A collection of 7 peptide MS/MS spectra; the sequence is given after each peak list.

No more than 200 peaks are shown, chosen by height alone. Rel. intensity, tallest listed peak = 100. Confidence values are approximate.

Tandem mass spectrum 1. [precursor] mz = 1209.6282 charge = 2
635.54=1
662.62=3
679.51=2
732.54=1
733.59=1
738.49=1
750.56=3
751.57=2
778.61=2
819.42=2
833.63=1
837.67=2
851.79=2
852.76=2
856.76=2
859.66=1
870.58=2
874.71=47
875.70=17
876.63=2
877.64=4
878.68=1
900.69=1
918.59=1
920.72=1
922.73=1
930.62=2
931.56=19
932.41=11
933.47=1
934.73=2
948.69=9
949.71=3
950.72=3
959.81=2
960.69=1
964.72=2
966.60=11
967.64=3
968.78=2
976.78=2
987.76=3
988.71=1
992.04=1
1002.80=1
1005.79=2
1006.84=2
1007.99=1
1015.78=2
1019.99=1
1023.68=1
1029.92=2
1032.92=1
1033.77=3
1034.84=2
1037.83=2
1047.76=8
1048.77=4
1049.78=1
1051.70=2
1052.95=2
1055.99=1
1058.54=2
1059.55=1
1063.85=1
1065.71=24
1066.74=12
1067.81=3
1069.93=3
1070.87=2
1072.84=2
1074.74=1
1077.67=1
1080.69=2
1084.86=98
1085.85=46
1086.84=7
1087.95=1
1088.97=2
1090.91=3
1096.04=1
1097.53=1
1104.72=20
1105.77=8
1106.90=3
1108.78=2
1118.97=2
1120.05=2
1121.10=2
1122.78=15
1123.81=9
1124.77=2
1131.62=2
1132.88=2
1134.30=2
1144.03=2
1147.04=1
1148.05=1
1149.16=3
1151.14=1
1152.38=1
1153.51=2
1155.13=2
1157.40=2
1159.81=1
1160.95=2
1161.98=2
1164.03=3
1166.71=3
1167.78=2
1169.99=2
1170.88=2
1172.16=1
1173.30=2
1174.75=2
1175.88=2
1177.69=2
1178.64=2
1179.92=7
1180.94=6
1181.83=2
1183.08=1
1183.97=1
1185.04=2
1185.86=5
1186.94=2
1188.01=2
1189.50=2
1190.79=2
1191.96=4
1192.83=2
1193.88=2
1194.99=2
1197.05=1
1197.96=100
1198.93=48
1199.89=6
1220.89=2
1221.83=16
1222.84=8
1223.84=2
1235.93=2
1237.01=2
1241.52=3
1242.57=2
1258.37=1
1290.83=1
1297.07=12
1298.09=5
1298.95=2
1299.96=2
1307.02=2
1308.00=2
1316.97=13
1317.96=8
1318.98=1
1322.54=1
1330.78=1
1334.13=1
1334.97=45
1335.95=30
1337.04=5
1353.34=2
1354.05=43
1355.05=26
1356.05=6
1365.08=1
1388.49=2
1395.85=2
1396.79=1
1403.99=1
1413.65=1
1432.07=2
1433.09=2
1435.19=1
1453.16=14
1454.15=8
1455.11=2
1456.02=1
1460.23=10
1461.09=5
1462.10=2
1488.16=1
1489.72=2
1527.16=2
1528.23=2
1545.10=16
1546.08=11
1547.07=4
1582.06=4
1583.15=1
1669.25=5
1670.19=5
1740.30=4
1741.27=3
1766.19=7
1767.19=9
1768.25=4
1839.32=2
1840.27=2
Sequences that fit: {"DGMLYVASEVGVLPIPDSDIISK": "high"}
Modifications: none; Theoretical neutral mass: 2417.2400 Da; Share of listed intensity explained: 69%; Bonds covered: 11 of 22; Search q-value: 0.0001; Neutral mass: 2417.242 Da
Annotation:
  662.62 y6
  874.71 y8
  987.76 y9
  1084.86 y10
  1197.96 y11
  1297.07 y12
  1354.05 y13
  1453.16 y14
  1582.06 y15
  1669.25 y16
  1740.30 y17
  679.51 b6
  750.56 b7
  966.60 b9
  1065.71 b10
  1122.78 b11
  1221.83 b12
  1334.97 b13
  1545.10 b15
  856.76 y8-H2O
  1179.92 y11-H2O
  948.69 b9-H2O
  1047.76 b10-H2O
  1104.72 b11-H2O
  1316.97 b13-H2O
  751.57 b7 13C
  875.70 y8 13C
  949.71 b9-H2O 13C
  967.64 b9 13C
  988.71 y9 13C
  1066.74 b10 13C
  1085.85 y10 13C
  1105.77 b11-H2O 13C
  1123.81 b11 13C
  1198.93 y11 13C
  1222.84 b12 13C
  1298.09 y12 13C
  1317.96 b13-H2O 13C
  1335.95 b13 13C
  1355.05 y13 13C
  1454.15 y14 13C
  1546.08 b15 13C
  1583.15 y15 13C
  1670.19 y16 13C
  1741.27 y17 13C

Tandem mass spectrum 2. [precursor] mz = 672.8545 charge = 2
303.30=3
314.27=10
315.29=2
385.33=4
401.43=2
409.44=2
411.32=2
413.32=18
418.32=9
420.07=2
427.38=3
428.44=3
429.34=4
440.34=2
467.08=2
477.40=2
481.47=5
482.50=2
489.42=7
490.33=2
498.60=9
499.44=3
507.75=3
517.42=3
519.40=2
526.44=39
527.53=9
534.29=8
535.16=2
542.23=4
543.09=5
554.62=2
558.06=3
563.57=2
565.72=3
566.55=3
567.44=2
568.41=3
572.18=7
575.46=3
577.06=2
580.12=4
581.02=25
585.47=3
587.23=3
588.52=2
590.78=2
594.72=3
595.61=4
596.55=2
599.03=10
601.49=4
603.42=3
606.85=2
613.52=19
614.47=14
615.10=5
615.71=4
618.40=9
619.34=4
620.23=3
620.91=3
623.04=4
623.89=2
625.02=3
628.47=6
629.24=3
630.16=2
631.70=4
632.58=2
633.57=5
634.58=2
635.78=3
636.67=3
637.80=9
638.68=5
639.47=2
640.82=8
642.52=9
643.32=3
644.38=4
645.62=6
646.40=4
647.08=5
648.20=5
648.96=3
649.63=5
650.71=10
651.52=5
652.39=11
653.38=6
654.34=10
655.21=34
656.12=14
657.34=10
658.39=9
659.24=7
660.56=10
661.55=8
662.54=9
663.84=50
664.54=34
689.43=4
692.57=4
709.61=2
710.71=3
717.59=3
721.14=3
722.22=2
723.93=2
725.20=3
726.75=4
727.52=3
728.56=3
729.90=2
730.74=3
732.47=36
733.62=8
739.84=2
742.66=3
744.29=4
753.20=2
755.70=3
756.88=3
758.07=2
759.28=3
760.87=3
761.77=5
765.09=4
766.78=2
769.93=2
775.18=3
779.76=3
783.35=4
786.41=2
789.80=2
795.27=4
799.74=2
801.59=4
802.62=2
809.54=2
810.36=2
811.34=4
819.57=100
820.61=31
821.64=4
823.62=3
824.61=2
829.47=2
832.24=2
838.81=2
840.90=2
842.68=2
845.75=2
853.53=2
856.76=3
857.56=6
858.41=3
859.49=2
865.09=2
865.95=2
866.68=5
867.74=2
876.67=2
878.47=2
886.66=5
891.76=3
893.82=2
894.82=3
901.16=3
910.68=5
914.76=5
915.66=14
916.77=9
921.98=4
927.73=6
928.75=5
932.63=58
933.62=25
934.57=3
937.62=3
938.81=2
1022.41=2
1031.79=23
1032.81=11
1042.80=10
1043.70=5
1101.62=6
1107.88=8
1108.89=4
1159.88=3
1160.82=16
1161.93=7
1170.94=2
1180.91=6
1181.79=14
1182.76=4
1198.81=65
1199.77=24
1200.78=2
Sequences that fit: {"ALEVLSNEADGVK": "high"}
Modifications: none; Theoretical neutral mass: 1343.6933 Da; Share of listed intensity explained: 48%; Bonds covered: 10 of 12; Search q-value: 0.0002; Neutral mass: 1343.694 Da
Annotation:
  303.30 y3
  418.32 y4
  489.42 y5
  618.40 y6
  732.47 y7
  819.57 y8
  932.63 y9
  1031.79 y10
  1160.82 y11
  581.02 y11++
  314.27 b3
  413.32 b4
  526.44 b5
  613.52 b6
  1042.80 b10
  1198.81 b12
  915.66 y9-NH3
  1181.79 b12-NH3
  663.84 precursor-H2O++
  490.33 y5 13C
  527.53 b5 13C
  619.34 y6 13C
  733.62 y7 13C
  820.61 y8 13C
  916.77 y9-NH3 13C
  933.62 y9 13C
  1032.81 y10 13C
  1043.70 b10 13C
  1161.93 y11 13C
  1182.76 b12-NH3 13C
  1199.77 b12 13C

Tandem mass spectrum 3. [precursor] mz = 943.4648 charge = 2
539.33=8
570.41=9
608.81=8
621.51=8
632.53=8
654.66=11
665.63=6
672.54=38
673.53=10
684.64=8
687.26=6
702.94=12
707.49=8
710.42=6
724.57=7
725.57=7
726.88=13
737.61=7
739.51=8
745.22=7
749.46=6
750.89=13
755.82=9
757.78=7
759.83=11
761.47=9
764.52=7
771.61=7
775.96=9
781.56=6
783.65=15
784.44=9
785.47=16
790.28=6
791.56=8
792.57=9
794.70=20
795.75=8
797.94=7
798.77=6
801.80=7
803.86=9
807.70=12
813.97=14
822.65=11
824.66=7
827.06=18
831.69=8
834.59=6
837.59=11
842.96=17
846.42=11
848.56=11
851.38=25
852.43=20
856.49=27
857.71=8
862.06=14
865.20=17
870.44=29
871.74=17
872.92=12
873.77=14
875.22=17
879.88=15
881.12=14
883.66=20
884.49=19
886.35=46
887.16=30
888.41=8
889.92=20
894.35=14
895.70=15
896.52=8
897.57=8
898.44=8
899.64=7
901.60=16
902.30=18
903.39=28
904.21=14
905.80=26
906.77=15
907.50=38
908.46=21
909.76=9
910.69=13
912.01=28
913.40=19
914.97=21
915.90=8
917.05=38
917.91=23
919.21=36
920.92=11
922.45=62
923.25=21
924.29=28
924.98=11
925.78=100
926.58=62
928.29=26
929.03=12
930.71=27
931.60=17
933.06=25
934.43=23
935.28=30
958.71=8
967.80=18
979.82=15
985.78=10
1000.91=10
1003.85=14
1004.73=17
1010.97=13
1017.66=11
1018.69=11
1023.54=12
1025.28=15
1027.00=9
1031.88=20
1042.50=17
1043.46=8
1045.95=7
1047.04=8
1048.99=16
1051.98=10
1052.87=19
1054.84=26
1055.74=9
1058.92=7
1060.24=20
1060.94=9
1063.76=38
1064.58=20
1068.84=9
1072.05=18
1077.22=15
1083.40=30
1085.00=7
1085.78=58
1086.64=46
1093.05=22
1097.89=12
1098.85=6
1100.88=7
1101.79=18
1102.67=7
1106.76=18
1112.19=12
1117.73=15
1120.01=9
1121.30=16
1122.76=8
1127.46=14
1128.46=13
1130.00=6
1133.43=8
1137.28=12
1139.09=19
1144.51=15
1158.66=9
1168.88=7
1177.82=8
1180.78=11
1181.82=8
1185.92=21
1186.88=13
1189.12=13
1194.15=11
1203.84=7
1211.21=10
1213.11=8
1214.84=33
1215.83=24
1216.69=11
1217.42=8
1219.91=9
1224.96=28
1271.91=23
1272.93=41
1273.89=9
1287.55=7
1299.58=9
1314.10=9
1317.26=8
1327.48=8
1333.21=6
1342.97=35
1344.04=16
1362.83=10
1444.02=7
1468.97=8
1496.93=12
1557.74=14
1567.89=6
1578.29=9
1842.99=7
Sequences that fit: {"DGASGGVASVYHIGPQGWK": "high"}
Modifications: none; Theoretical neutral mass: 1884.9119 Da; Share of listed intensity explained: 15%; Bonds covered: 7 of 18; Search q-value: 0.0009; Neutral mass: 1884.915 Da
Annotation:
  672.54 y6
  785.47 y7
  922.45 y8
  1085.78 y9
  1342.97 y12
  886.35 y18++
  1101.79 b12
  1214.84 b13
  1496.93 b16
  783.65 b10-H2O
  1271.91 y11 or b14
  673.53 y6 13C
  1086.64 y9 13C
  1102.67 b12 13C
  1215.83 b13 13C
  1344.04 y12 13C

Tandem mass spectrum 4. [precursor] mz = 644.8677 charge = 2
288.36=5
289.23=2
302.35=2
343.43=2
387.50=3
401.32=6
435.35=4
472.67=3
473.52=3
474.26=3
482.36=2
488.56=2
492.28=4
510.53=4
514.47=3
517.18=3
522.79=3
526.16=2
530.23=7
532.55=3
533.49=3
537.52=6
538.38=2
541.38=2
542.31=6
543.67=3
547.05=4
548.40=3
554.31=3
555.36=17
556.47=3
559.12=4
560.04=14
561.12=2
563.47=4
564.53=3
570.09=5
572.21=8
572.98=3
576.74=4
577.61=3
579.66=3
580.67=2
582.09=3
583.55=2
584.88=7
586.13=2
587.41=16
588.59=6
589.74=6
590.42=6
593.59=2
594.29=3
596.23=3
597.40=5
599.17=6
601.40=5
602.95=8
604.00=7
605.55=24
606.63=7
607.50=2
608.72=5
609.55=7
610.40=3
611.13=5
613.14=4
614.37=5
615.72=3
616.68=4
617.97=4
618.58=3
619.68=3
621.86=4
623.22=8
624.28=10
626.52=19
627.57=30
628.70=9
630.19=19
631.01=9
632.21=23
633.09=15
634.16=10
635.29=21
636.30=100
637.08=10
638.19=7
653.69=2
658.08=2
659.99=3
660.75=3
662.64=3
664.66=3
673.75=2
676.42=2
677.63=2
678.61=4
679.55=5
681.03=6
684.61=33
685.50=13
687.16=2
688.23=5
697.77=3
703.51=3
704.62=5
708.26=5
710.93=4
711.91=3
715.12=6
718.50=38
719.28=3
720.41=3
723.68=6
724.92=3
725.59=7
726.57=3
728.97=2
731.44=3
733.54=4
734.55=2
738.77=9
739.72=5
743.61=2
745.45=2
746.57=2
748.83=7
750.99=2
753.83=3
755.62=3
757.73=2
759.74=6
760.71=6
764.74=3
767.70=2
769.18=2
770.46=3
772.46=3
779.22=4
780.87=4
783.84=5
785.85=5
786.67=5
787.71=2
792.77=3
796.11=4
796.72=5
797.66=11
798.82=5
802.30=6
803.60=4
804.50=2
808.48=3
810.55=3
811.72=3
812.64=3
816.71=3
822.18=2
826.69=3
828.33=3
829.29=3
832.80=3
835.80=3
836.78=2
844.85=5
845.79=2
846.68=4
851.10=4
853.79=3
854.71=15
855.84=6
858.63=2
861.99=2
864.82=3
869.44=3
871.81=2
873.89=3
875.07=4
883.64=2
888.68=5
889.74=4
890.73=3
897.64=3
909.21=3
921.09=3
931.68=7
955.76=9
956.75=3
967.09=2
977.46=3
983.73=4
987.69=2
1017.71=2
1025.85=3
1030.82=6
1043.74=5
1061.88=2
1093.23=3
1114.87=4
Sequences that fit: {"GLYTGLGPELLR": "high"}
Modifications: none; Theoretical neutral mass: 1287.7187 Da; Share of listed intensity explained: 28%; Bonds covered: 7 of 11; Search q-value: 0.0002; Taxon: Selaginella moellendorffii; Neutral mass: 1287.721 Da
Annotation:
  288.36 y2
  627.57 y5
  684.61 y6
  797.66 y7
  854.71 y8
  955.76 y9
  560.04 y10++
  435.35 b4
  605.55 b6
  587.41 b6-H2O
  983.73 b10-H2O
  636.30 precursor-H2O++
  588.59 b6-H2O 13C
  606.63 b6 13C
  628.70 y5 13C
  685.50 y6 13C
  798.82 y7 13C
  855.84 y8 13C
  956.75 y9 13C

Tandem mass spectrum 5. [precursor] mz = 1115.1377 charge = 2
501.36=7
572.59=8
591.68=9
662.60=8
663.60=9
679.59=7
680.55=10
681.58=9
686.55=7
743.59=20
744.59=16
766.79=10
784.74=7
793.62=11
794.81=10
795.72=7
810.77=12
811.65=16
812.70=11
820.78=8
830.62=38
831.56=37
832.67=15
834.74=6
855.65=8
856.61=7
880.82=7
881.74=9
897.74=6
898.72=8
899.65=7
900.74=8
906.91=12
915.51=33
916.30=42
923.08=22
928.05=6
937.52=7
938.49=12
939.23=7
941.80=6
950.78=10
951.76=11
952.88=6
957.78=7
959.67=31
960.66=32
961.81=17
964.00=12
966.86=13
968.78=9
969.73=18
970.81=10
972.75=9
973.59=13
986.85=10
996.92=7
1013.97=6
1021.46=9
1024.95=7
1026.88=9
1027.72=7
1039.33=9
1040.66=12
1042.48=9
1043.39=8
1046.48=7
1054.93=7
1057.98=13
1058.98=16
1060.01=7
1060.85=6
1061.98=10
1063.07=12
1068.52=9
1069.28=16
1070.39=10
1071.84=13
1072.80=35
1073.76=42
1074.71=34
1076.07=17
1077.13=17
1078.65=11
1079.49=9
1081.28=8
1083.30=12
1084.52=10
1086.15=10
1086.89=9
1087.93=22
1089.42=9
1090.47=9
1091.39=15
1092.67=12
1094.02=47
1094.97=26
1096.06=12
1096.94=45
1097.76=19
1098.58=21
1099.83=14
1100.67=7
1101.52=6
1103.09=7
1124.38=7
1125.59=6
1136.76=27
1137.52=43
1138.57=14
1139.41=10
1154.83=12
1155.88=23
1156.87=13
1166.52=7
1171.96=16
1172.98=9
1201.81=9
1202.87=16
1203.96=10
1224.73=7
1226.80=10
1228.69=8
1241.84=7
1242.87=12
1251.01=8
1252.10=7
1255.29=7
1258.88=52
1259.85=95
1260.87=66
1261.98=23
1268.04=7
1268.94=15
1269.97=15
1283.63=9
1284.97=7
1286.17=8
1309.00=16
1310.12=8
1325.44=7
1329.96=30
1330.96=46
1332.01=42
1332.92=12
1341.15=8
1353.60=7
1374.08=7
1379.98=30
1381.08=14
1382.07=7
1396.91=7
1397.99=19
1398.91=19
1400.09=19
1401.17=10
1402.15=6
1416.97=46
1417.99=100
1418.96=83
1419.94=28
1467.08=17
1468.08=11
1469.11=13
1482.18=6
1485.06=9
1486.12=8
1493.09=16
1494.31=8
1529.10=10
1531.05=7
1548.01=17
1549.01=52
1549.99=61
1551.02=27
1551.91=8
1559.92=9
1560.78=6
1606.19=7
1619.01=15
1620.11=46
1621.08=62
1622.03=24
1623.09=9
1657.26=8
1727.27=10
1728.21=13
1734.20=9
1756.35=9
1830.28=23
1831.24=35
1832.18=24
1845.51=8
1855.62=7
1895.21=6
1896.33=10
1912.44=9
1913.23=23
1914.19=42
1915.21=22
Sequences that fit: {"ALLSPAALIAHNAGVEGAVVVEK": "fairly high"}
Modifications: none; Theoretical neutral mass: 2228.2529 Da; Share of listed intensity explained: 3%; Bonds covered: 2 of 22; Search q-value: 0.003; Taxon: Selaginella moellendorffii; Neutral mass: 2228.261 Da
Annotation:
  830.62 y8
  1379.98 y14
  1283.63 b14-NH3
  1040.66 b11-H2O or y11-NH3
  1381.08 y14 13C

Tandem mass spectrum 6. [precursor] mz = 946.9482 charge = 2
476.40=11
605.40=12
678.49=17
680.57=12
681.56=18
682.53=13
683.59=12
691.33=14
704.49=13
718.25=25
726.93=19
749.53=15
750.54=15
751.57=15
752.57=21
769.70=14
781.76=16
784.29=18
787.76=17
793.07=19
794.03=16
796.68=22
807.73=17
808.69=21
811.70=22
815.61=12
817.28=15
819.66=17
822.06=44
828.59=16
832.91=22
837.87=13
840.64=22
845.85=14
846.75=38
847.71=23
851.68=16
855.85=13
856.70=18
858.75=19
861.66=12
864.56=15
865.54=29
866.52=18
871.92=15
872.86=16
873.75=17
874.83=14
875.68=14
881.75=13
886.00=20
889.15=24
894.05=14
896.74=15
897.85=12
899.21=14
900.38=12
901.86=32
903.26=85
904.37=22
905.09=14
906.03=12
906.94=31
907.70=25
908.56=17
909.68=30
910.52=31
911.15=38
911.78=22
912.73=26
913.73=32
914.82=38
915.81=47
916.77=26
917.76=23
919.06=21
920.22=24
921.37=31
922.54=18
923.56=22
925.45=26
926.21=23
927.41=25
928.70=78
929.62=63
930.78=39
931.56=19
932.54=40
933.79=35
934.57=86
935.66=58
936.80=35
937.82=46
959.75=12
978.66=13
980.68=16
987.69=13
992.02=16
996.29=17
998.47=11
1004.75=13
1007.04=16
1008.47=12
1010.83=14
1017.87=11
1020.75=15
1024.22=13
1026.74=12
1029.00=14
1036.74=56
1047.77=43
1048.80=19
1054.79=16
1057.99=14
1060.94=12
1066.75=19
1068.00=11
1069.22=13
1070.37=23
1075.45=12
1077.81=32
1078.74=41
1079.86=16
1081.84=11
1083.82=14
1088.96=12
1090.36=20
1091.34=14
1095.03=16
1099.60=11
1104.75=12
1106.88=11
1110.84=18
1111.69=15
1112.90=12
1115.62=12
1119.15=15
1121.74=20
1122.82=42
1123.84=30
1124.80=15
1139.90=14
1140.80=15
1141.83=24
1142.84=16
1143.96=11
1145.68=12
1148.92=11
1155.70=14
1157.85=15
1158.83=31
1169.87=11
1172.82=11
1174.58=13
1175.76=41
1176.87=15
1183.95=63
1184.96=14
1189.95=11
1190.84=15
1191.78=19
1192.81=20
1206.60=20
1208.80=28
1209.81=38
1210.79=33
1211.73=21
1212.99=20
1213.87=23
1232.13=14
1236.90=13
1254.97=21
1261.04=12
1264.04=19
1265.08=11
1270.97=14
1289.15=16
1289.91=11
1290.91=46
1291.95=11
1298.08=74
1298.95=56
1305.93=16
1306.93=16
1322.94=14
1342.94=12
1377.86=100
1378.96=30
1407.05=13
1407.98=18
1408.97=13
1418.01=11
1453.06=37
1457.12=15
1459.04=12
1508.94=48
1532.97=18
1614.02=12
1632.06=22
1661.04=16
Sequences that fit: {"VTALMSDQIDDDLDVDK": "high"}
Modifications: none; Theoretical neutral mass: 1891.8721 Da; Share of listed intensity explained: 15%; Bonds covered: 10 of 16; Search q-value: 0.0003; Neutral mass: 1891.882 Da
Annotation:
  476.40 y4
  819.66 y7
  934.57 y8
  1047.77 y9
  1175.76 y10
  1290.91 y11
  1377.86 y12
  1508.94 y13
  846.75 b8
  959.75 b9
  1532.97 b14
  1632.06 b15
  1614.02 b15-H2O
  847.71 b8 13C
  935.66 y8 13C
  1048.80 y9 13C
  1176.87 y10 13C
  1291.95 y11 13C
  1378.96 y12 13C

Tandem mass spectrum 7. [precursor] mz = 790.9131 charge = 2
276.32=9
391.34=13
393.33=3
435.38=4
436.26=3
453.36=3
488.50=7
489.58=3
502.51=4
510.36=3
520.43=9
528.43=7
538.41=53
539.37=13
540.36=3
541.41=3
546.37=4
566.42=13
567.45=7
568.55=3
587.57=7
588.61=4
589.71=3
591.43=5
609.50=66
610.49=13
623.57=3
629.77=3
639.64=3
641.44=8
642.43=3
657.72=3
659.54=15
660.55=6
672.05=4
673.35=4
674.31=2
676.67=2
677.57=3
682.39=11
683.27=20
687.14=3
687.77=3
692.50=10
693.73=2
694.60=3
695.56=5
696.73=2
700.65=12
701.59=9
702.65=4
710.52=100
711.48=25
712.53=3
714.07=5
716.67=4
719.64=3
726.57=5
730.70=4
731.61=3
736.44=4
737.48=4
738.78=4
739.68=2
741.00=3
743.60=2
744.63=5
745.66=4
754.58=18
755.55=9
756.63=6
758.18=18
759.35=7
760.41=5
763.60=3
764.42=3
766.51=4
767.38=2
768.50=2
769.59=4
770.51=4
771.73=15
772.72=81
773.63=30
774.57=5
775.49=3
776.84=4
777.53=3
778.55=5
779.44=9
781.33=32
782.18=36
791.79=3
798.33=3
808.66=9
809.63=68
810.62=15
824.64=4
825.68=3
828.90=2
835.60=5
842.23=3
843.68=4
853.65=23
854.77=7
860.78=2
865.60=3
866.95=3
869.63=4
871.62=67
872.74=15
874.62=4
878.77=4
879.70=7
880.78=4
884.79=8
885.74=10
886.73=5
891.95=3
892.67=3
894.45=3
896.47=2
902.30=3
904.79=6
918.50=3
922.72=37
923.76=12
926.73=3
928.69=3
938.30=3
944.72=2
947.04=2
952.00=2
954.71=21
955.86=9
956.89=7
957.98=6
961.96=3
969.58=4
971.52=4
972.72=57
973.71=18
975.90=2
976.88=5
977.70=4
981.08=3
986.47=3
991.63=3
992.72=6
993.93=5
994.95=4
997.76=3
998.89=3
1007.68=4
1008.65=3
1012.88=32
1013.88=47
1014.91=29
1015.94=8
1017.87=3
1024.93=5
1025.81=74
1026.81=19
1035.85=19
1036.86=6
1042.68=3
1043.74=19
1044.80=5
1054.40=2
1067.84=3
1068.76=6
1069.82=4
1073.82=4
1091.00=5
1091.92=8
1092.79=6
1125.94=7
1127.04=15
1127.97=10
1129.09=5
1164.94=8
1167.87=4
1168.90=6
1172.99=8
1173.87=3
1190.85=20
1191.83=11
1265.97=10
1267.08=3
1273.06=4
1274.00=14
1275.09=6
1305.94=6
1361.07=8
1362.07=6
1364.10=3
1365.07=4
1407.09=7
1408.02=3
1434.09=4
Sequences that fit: {"DTVTELLVTAFDTR": "high"}
Modifications: none; Theoretical neutral mass: 1579.8094 Da; Share of listed intensity explained: 57%; Bonds covered: 10 of 13; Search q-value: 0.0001; Neutral mass: 1579.812 Da
Annotation:
  276.32 y2
  391.34 y3
  538.41 y4
  609.50 y5
  710.52 y6
  809.63 y7
  922.72 y8
  1035.85 y9
  1265.97 y11
  683.27 y12++
  546.37 b5
  659.54 b6
  772.72 b7
  871.62 b8
  972.72 b9
  1043.74 b10
  1190.85 b11
  1305.94 b12
  520.43 y4-H2O
  591.43 y5-H2O
  692.50 y6-H2O
  528.43 b5-H2O
  641.44 b6-H2O
  754.58 b7-H2O
  853.65 b8-H2O
  954.71 b9-H2O
  1025.81 b10-H2O
  782.18 precursor-H2O++
  539.37 y4 13C
  610.49 y5 13C
  642.43 b6-H2O 13C
  660.55 b6 13C
  711.48 y6 13C
  755.55 b7-H2O 13C
  773.63 b7 13C
  810.62 y7 13C
  854.77 b8-H2O 13C
  872.74 b8 13C
  923.76 y8 13C
  955.86 b9-H2O 13C
  973.71 b9 13C
  1026.81 b10-H2O 13C
  1036.86 y9 13C
  1044.80 b10 13C
  1191.83 b11 13C
  1267.08 y11 13C

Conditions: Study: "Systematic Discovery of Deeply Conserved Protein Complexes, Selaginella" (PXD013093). This one is from Selaginella moellendorffii. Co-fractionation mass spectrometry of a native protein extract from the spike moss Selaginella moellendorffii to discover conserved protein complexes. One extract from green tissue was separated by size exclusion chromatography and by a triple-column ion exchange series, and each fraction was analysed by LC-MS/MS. Enzyme: trypsin. Which instrument? Orbitrap Fusion Lumos. The fragment scans are low resolution (about ±0.5 m/z).